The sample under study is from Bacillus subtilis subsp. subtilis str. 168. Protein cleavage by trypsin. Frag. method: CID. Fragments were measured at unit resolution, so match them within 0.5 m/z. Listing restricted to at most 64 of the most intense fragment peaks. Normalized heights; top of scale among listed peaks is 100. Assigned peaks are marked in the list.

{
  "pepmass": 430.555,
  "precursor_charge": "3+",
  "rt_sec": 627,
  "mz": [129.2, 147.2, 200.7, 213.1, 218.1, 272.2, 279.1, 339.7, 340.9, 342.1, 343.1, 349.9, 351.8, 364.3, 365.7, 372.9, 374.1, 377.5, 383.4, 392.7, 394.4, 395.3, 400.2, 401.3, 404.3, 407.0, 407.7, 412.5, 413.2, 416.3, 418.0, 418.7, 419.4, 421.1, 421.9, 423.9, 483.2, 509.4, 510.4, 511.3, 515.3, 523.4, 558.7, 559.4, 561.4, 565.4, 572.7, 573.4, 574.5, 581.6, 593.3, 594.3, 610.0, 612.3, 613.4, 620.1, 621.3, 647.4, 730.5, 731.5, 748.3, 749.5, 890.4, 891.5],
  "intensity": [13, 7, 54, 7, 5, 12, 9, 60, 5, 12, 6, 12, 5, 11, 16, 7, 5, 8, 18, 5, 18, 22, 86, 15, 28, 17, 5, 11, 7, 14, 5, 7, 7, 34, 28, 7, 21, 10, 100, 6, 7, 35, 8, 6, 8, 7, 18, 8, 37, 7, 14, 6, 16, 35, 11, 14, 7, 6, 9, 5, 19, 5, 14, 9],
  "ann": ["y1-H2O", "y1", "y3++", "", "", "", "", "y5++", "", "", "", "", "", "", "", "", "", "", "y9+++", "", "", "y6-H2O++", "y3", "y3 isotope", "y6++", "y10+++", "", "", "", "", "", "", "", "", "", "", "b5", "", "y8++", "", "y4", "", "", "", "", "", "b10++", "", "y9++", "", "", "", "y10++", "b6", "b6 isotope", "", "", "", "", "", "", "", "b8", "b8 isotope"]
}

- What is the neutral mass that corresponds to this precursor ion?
  1288.643 Da, found by subtracting 1.00728 from the m/z and multiplying the difference by 3.

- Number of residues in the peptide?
  11 residues.

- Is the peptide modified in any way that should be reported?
  No modification to report.

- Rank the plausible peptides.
  AAKPDEYDPRK - very high, 99%

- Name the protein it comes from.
  Probable fructose-bisphosphate aldolase (fbaA, P13243), residues 249 to 259.

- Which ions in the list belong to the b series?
  b5, b6, b8 and b10.